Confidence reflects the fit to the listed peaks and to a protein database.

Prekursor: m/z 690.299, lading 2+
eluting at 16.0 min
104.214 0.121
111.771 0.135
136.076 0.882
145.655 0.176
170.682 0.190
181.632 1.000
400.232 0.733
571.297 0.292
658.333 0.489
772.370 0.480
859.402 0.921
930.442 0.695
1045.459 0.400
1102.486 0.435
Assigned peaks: 400.232 -> y3+; 571.297 -> y5+; 658.333 -> y6+; 772.370 -> y7+; 859.402 -> y8+; 930.442 -> y9+; 1045.459 -> y10+; 1102.486 -> y11+; 136.076 -> imm. Y
Candidate: GGYGDASNSGNPQR - 99%
PTMs: none | Share of listed intensity explained: 77% | Bond coverage: 8 of 13 | Observed mass: 1378.583 Da | Stretches of unproven order: G1-Y3, G10-N11, P12-R14

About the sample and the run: This sample is of Arabidopsis thaliana origin. Immunoprecipitation of tagged DCS proteins, on-bead Lys-C/trypsin digestion, StageTip cleanup; Easy-nLC 1200 with a 35 cm C18 column, 75 min gradient; Orbitrap Eclipse DDA with HCD fragmentation and ion-trap MS2. Conditions of this sample: genotype: DCS3 overexpression (HA tag); treatment: immunoprecipitation bait DCS3 (HA tag). Digested with trypsin. The peptide ions were fragmented by HCD.